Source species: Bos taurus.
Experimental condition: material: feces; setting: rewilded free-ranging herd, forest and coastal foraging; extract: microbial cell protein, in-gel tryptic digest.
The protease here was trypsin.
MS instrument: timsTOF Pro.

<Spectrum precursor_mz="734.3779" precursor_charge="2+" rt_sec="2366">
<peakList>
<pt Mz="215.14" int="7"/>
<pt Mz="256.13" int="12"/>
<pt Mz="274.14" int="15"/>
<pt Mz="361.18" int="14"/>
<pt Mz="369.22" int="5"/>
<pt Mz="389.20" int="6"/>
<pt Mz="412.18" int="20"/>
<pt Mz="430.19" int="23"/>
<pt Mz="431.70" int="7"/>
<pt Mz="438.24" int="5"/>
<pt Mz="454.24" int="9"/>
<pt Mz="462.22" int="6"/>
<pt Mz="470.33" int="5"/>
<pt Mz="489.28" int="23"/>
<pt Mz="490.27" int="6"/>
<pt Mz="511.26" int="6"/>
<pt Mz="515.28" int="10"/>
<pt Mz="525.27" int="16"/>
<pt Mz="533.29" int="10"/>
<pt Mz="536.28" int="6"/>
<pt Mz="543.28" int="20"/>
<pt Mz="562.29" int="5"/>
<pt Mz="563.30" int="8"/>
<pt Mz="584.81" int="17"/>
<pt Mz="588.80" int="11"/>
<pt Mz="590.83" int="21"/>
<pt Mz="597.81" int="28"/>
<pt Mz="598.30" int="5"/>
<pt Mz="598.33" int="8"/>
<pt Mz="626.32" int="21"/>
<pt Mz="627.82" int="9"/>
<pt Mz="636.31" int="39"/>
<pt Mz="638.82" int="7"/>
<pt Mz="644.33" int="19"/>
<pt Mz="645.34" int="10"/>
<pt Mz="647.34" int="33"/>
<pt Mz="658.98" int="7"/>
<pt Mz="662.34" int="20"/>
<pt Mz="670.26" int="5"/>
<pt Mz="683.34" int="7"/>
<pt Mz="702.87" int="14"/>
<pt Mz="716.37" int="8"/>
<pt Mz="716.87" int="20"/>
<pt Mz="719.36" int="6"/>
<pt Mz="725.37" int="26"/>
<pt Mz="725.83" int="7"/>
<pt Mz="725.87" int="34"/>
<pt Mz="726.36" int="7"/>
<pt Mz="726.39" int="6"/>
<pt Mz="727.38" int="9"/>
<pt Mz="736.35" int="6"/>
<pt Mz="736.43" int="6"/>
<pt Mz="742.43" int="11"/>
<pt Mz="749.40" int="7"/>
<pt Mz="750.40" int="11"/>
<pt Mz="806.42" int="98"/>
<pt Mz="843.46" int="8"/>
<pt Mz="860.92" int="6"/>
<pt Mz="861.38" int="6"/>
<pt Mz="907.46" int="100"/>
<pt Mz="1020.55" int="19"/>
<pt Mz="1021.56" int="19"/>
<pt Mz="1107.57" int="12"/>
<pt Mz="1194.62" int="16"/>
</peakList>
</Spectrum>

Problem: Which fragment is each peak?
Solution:
| m/z | ion |
|---|---|
| 489.28 | y4 |
| 636.31 | y5 |
| 749.40 | y6 |
| 806.42 | y7 |
| 907.46 | y8 |
| 454.24 | y8^2 |
| 1020.55 | y9 |
| 1107.57 | y10 |
| 1194.62 | y11 |
| 597.81 | y11^2 |
| 647.34 | y12^2 |
| 274.14 | b3 |
| 361.18 | b4 |
| 662.34 | b7 |
| 719.36 | b8 |
| 742.43 | y7-CH4SO |
| 588.80 | y11-H2O^2 |
| 638.82 | y12-NH3^2 |
| 256.13 | b3-H2O |
| 430.19 | b5-H2O |
| 543.28 | b6-H2O |
| 644.33 | b7-H2O |
| 725.37 | parent-H2O^2 |
| 725.87 | parent-NH3^2 |
| 389.20 | int SSLT |
| 1021.56 | y9 iso1 |

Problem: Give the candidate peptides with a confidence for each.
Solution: SSVSSLTGLM(ox)SNIR
Reliability: almost certain

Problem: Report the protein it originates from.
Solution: BPI fold containing family A, member 2C (BSP30C, Q0PH99), residues 187 to 200.